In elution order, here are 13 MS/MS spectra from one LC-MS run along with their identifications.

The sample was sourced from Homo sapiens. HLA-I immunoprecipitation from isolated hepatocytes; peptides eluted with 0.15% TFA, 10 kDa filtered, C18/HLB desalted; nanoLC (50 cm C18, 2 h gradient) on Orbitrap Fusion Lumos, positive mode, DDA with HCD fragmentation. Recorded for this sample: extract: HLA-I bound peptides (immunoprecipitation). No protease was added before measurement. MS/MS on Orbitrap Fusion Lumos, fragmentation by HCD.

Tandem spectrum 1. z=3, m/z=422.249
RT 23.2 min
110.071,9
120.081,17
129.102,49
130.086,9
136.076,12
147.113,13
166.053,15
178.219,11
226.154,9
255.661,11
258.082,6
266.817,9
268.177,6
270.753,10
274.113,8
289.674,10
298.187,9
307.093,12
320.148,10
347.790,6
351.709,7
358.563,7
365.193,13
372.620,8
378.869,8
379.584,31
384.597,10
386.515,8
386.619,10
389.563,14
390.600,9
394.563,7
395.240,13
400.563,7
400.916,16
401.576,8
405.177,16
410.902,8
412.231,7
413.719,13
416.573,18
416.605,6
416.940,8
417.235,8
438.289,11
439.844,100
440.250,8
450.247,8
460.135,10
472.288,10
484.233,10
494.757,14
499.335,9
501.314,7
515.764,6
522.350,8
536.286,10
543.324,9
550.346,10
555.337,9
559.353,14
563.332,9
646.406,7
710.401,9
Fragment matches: 166.053 -> y1 +M[Oxidation], 450.247 -> y3 +RK, 563.332 -> y4 +L, 710.401 -> y5 +F, 555.337 -> b5, 351.709 -> b6++ +F, 550.346 -> b9++ +LRK, 499.335 -> y4-CH4SO, 646.406 -> y5-CH4SO, 268.177 -> b2-NH3, 400.916 -> parent-CH4SO+++, 416.573 -> parent-NH3+++, 120.081 -> imm. F
Putative peptide: KRAAQFLRKM[Oxidation]
Conf.: 90%
Not ruled out: none found
PTMs: oxidation on M10
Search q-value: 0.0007
Residues the ladder does not order: K1-Q5, R8-K9

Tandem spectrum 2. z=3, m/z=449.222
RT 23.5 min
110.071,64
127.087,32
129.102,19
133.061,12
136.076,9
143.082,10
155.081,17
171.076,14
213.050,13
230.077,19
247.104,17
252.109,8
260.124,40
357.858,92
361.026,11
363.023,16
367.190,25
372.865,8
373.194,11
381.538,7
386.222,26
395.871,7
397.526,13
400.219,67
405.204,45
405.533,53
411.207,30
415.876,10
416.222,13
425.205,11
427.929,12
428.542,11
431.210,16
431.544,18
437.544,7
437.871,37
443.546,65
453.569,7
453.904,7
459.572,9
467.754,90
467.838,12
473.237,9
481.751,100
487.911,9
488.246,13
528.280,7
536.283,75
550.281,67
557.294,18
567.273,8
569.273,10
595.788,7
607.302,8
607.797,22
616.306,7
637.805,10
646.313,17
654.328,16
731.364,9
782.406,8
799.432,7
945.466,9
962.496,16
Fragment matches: 133.061 -> y1 +N, 247.104 -> y2 +N, 799.432 -> b6, 400.219 -> b6++, 962.496 -> b7 +Y, 481.751 -> b7++, 550.281 -> b8++ +H, 607.302 -> b9++ +N, 230.077 -> y2-NH3, 557.294 -> b4-NH3, 782.406 -> b6-NH3, 945.466 -> b7-NH3, 473.237 -> b7-NH3++, 443.546 -> parent-NH3+++, 110.071 -> imm. H, 136.076 -> imm. Y
Putative peptide: RRFNPQYHNN
Conf.: 90%
Not ruled out: none found
PTMs: none
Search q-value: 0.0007
Residues the ladder does not order: R1-Q6

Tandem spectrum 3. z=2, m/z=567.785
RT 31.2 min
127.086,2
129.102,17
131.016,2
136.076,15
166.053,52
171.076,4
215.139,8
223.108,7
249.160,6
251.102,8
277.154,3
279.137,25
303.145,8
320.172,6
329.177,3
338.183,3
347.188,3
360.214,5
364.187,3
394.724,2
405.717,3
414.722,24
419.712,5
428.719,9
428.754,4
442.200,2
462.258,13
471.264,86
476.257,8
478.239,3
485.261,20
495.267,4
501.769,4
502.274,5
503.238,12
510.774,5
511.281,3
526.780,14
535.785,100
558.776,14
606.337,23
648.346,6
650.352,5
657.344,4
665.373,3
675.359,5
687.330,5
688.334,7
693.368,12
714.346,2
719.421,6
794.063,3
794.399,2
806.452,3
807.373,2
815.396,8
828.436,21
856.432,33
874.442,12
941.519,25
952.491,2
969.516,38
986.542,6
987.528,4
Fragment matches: 166.053 -> y1 +M[Oxidation], 279.137 -> y2 +L, 442.200 -> y3 +Y, 714.346 -> y6 +GKS, 815.396 -> y7 +T, 320.172 -> b2 +YR, 478.239 -> b4 +TG, 606.337 -> b5 +K, 693.368 -> b6 +S, 347.188 -> b6++, 856.432 -> b7 +Y, 428.719 -> b7++, 969.516 -> b8 +L, 485.261 -> b8++, 215.139 -> y2-CH4SO, 650.352 -> y6-CH4SO, 303.145 -> b2-NH3, 675.359 -> b6-H2O, 338.183 -> b6-H2O++, 419.712 -> b7-H2O++, 952.491 -> b8-NH3, 476.257 -> b8-H2O++, 665.373 -> a6, 828.436 -> a7, 941.519 -> a8, 535.785 -> parent-CH4SO++, 558.776 -> parent-H2O++, 364.187 -> internal SYL, 136.076 -> imm. Y
Putative peptide: YRTGKSYLM[Oxidation]
Conf.: 99%
Not ruled out: none found
PTMs: oxidation on M9
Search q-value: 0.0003
Residues the ladder does not order: Y1-R2

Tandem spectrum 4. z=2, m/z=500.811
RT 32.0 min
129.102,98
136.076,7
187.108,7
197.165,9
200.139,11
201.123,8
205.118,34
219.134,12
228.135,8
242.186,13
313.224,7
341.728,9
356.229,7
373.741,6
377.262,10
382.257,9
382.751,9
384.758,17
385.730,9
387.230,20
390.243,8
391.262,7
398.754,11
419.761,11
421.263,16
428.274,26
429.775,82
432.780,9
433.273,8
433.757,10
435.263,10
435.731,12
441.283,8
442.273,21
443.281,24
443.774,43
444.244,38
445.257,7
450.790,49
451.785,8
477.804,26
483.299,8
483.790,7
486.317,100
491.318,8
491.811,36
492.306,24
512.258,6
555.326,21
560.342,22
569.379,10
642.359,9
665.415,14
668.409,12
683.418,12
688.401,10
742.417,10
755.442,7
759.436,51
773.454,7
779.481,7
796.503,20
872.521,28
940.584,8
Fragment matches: 205.118 -> y2 +SV, 560.342 -> y5 +KNL, 688.401 -> y6 +Q, 759.436 -> y7 +A, 872.521 -> y8 +L, 242.186 -> b2 +KL, 313.224 -> b3 +A, 441.283 -> b4 +Q, 569.379 -> b5 +K, 683.418 -> b6 +N, 796.503 -> b7 +L, 398.754 -> b7++, 442.273 -> b8++ +S, 187.108 -> y2-H2O, 742.417 -> y7-NH3, 665.415 -> b6-H2O, 779.481 -> b7-NH3, 390.243 -> b7-NH3++, 433.273 -> b8-H2O++, 433.757 -> b8-NH3++, 491.811 -> parent-H2O++, 356.229 -> internal KNL
Putative peptide: KLAQKNLSV
Conf.: 99%
Not ruled out: none found
PTMs: none
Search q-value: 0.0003
Residues the ladder does not order: none

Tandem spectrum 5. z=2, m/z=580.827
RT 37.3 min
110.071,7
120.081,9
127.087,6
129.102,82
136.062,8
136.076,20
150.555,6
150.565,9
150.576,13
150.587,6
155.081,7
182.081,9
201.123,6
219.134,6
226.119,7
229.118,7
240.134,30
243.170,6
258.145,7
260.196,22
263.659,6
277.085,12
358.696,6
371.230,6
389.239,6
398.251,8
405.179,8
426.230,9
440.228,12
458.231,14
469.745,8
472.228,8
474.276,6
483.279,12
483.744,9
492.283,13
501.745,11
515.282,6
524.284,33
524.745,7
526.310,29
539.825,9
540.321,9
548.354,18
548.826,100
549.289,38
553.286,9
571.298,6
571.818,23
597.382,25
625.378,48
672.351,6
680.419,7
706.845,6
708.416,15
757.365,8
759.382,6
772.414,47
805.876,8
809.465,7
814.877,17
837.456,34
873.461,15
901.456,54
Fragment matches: 260.196 -> y2 +KL, 389.239 -> y3 +E, 398.251 -> b3 +RQI, 526.310 -> b4 +Q, 263.659 -> b4++, 625.378 -> b5 +V, 772.414 -> b6 +M[Oxidation], 901.456 -> b7 +E, 515.282 -> b8++ +K, 243.170 -> y2-NH3, 371.230 -> y3-H2O, 708.416 -> b6-CH4SO, 837.456 -> b7-CH4SO, 597.382 -> a5, 873.461 -> a7, 548.826 -> parent-CH4SO++, 571.818 -> parent-H2O++, 405.179 -> internal M[Oxidation]EK
Putative peptide: RQIQVM[Oxidation]EKL
Conf.: 99%
Not ruled out: none found
PTMs: oxidation on M6
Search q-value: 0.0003
Residues the ladder does not order: R1-I3

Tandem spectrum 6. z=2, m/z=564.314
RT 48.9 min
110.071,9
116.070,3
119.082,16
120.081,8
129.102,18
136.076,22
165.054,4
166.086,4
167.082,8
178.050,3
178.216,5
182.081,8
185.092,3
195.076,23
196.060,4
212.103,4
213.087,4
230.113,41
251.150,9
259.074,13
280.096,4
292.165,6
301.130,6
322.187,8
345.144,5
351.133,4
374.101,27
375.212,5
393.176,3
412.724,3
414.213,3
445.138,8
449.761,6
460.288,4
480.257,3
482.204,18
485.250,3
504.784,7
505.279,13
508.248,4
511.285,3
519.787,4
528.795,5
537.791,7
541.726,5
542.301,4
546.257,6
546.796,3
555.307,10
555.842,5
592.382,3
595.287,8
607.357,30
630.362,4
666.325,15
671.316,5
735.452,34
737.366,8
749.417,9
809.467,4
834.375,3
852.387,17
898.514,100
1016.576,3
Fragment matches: 460.288 -> y4, 607.357 -> y5 +F, 735.452 -> y6 +K, 898.514 -> y7 +Y, 449.761 -> y7++, 230.113 -> b2 +TQ, 393.176 -> b3 +Y, 412.724 -> b6++ +KFR, 519.787 -> b8++ +LT, 504.784 -> y8-H2O++, 505.279 -> y8-NH3++, 212.103 -> b2-H2O, 213.087 -> b2-NH3, 555.307 -> parent-H2O++, 292.165 -> internal YK, 120.081 -> imm. F, 136.076 -> imm. Y
Putative peptide: TQYKFRLTA
Conf.: 99%
Not ruled out: none found
PTMs: none
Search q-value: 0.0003
Residues the ladder does not order: T1-Q2, L7-T8

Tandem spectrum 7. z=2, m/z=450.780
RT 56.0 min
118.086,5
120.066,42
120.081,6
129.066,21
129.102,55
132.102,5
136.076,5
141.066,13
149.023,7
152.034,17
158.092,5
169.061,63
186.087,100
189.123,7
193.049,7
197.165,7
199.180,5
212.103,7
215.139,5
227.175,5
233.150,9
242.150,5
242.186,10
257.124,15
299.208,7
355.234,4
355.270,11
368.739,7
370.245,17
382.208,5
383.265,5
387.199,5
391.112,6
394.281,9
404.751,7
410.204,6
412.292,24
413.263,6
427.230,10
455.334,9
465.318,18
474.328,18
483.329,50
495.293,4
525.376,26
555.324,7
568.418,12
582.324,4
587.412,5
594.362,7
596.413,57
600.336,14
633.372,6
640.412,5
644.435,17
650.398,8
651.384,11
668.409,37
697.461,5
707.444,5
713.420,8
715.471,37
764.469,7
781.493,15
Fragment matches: 120.066 -> y1 +T, 233.150 -> y2 +L, 474.328 -> y4 +KL, 587.412 -> y5 +L, 644.435 -> y6 +G, 715.471 -> y7 +A, 186.087 -> b2 +GQ, 257.124 -> b3 +A, 427.230 -> b5 +GL, 555.324 -> b6 +K, 668.409 -> b7 +L, 781.493 -> b8 +L, 215.139 -> y2-H2O, 697.461 -> y7-H2O, 413.263 -> y8-H2O++, 169.061 -> b2-NH3, 410.204 -> b5-NH3, 650.398 -> b7-H2O, 651.384 -> b7-NH3, 764.469 -> b8-NH3, 158.092 -> a2, 640.412 -> a7, 129.066 -> internal AG, 199.180 -> internal LL-CO, 227.175 -> internal LL, 242.150 -> internal AGL, 242.186 -> internal LK, 299.208 -> internal GLK, 355.270 -> internal LKL, 370.245 -> internal AGLK, 412.292 -> internal GLKL
Putative peptide: GQAGLKLLT
Conf.: 99%
Not ruled out: none found
PTMs: none
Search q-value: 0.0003
Residues the ladder does not order: G1-Q2

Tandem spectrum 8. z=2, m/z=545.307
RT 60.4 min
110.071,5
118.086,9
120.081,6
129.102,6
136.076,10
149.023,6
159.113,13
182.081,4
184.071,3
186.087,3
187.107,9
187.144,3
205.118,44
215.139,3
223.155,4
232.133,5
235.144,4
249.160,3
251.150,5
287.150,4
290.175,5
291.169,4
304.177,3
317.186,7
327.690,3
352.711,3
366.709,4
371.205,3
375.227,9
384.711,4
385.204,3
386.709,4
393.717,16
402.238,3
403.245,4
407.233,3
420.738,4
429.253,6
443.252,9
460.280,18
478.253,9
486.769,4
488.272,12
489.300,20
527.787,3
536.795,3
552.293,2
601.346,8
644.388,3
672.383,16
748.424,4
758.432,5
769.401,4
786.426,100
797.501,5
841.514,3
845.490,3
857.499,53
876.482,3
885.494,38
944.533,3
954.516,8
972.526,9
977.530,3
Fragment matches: 118.086 -> y1 +V, 205.118 -> y2 +S, 304.177 -> b2 +FR, 403.245 -> b3 +V, 601.346 -> b5 +PT, 672.383 -> b6 +A, 786.426 -> b7 +N, 393.717 -> b7++, 885.494 -> b8 +V, 443.252 -> b8++, 972.526 -> b9 +S, 486.769 -> b9++, 187.107 -> y2-H2O, 287.150 -> b2-NH3, 327.690 -> b6-H2O++, 769.401 -> b7-NH3, 384.711 -> b7-H2O++, 385.204 -> b7-NH3++, 954.516 -> b9-H2O, 478.253 -> b9-NH3++, 644.388 -> a6, 758.432 -> a7, 857.499 -> a8, 944.533 -> a9, 536.795 -> parent-NH3++, 186.087 -> internal AN, 120.081 -> imm. F
Putative peptide: FRVPTANVSV
Conf.: 99%
Not ruled out: none found
PTMs: none
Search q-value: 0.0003
Residues the ladder does not order: F1-R2, P4-T5

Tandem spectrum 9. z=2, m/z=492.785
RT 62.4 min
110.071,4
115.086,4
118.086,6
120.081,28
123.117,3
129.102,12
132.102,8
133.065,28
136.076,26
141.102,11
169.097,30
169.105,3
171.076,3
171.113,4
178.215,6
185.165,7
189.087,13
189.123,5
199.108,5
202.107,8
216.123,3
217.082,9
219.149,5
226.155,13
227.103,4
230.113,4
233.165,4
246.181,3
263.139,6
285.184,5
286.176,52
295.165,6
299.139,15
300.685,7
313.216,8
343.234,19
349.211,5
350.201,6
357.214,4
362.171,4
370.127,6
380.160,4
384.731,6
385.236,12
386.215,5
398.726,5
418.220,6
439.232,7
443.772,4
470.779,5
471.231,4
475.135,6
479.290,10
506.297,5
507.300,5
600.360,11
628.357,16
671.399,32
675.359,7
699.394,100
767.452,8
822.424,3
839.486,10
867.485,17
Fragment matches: 118.086 -> y1 +V, 189.123 -> y2 +A, 286.176 -> y3 +P, 357.214 -> y4 +A, 418.220 -> b3 +FRN, 628.357 -> b5 +PL, 699.394 -> b6 +A, 350.201 -> b6++, 398.726 -> b7++ +P, 867.485 -> b8 +A, 171.113 -> y2-H2O, 600.360 -> a5, 671.399 -> a6, 839.486 -> a8, 120.081 -> imm. F
Putative peptide: FRNPLAPAV
Conf.: 99%
Not ruled out: none found
PTMs: none
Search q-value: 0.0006
Residues the ladder does not order: F1-N3, P4-L5

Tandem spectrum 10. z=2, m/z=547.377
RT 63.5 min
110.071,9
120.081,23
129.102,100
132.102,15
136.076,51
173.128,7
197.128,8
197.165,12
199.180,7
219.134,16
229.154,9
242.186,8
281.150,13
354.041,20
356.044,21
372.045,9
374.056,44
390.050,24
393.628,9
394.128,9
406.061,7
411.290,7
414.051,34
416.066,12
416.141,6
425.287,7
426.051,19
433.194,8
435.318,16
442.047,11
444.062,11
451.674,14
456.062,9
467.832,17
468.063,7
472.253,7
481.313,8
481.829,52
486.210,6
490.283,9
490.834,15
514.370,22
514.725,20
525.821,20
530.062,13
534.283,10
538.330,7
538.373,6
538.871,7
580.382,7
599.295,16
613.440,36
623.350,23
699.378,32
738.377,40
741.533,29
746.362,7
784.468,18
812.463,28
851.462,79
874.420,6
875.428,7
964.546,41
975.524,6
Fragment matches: 132.102 -> y1 +I, 514.370 -> y4 +RLL, 613.440 -> y5 +V, 741.533 -> y6 +K, 435.318 -> y7++ +K, 481.313 -> b4, 580.382 -> b5 +V, 425.287 -> b7++ +RL, 481.829 -> b8++ +L, 197.128 -> a2, 538.373 -> parent-H2O++, 538.871 -> parent-H2O++ iso1
Putative peptide: [Gln->pyro-Glu]-QIKKVRLLI
Conf.: 99%
Not ruled out: none found
PTMs: cyclisation to pyroglutamate on the N-terminus
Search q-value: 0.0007
Residues the ladder does not order: Q1-I2, R6-L7

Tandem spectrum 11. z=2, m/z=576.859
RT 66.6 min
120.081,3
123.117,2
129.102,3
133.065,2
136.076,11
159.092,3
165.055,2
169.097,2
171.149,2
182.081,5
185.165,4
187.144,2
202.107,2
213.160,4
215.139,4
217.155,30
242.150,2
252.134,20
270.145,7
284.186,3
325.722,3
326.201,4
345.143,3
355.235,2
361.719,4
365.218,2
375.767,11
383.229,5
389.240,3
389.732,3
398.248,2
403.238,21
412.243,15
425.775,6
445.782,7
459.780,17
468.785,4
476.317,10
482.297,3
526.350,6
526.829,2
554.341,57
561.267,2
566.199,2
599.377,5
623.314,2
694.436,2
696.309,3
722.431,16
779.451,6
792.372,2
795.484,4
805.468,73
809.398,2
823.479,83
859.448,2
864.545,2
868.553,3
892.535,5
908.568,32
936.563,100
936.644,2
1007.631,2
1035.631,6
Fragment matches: 217.155 -> y2 +VV, 599.377 -> y6, 868.553 -> y9 +LGV, 398.248 -> b3 +RQL, 554.341 -> b5 +GV, 326.201 -> b6++ +P, 722.431 -> b7 +A, 361.719 -> b7++, 823.479 -> b8 +T, 412.243 -> b8++, 936.563 -> b9 +I, 468.785 -> b9++, 1035.631 -> b10 +V, 805.468 -> b8-H2O, 403.238 -> b8-H2O++, 459.780 -> b9-H2O++, 694.436 -> a7, 795.484 -> a8, 908.568 -> a9, 1007.631 -> a10, 169.097 -> internal PA, 185.165 -> internal IV-CO, 187.144 -> internal TI-CO, 213.160 -> internal IV, 215.139 -> internal TI, 242.150 -> internal QL, 252.134 -> internal PAT-H2O, 270.145 -> internal PAT, 383.229 -> internal PATI, 482.297 -> internal PATIV
Putative peptide: RQLGVPATIVV
Conf.: 99%
Not ruled out: none found
PTMs: none
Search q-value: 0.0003
Residues the ladder does not order: R1-Q2, G4-V5

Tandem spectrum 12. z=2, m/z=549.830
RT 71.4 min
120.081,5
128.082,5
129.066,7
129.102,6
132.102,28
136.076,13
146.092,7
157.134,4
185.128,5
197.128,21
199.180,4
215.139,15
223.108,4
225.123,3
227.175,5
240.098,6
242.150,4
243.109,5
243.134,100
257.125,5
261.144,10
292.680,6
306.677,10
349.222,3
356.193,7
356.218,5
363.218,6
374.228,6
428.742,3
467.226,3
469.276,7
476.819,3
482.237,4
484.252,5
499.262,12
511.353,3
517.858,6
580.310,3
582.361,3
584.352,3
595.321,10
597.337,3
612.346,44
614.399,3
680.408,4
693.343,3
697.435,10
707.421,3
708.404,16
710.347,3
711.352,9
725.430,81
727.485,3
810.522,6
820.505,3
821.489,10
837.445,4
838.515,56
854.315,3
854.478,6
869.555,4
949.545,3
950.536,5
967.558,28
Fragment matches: 132.102 -> y1 +I, 261.144 -> y2 +E, 374.228 -> y3 +L, 499.262 -> b4, 612.346 -> b5 +L, 306.677 -> b5++, 725.430 -> b6 +I, 363.218 -> b6++, 838.515 -> b7 +L, 967.558 -> b8 +E, 243.134 -> y2-H2O, 356.218 -> y3-H2O, 482.237 -> b4-NH3, 595.321 -> b5-NH3, 707.421 -> b6-H2O, 708.404 -> b6-NH3, 820.505 -> b7-H2O, 821.489 -> b7-NH3, 949.545 -> b8-H2O, 950.536 -> b8-NH3, 584.352 -> a5, 697.435 -> a6, 810.522 -> a7, 199.180 -> internal LI-CO, 227.175 -> internal LI, 242.150 -> internal QL, 243.109 -> internal QN, 356.193 -> internal NQL, 469.276 -> internal NQLI, 484.252 -> internal QNQL
Putative peptide: KQNQLILEI
Conf.: 99%
Not ruled out: none found
PTMs: none
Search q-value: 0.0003
Residues the ladder does not order: K1-Q4

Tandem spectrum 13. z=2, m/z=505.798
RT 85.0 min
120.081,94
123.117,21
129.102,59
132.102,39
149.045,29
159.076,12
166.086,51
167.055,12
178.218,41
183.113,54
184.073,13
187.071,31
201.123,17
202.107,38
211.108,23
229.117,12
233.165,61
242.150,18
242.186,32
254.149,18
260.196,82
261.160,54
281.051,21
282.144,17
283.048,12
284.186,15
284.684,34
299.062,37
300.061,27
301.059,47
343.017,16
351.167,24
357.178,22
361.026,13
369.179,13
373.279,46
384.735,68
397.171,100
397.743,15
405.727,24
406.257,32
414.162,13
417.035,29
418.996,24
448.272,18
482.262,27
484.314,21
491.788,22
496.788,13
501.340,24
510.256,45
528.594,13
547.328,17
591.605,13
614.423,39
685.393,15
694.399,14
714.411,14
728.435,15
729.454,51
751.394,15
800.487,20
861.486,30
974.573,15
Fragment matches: 132.102 -> y1 +L, 260.196 -> y2 +K, 373.279 -> y3 +L, 501.340 -> y4 +Q, 614.423 -> y5 +L, 729.454 -> y6 +D, 800.487 -> y7 +A, 211.108 -> b2 +[Gln->pyro-Glu]-QV, 282.144 -> b3 +A, 397.171 -> b4 +D, 510.256 -> b5 +L, 751.394 -> b7 +QL, 242.186 -> y2-H2O, 484.314 -> y4-NH3, 861.486 -> b8-H2O, 183.113 -> a2, 254.149 -> a3, 369.179 -> a4, 482.262 -> a5, 496.788 -> parent-H2O++, 357.178 -> internal DLQ
Putative peptide: [Gln->pyro-Glu]-QVADLQLKL
Conf.: 99%
Not ruled out: none found
PTMs: cyclisation to pyroglutamate on the N-terminus
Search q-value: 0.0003
Residues the ladder does not order: Q1-V2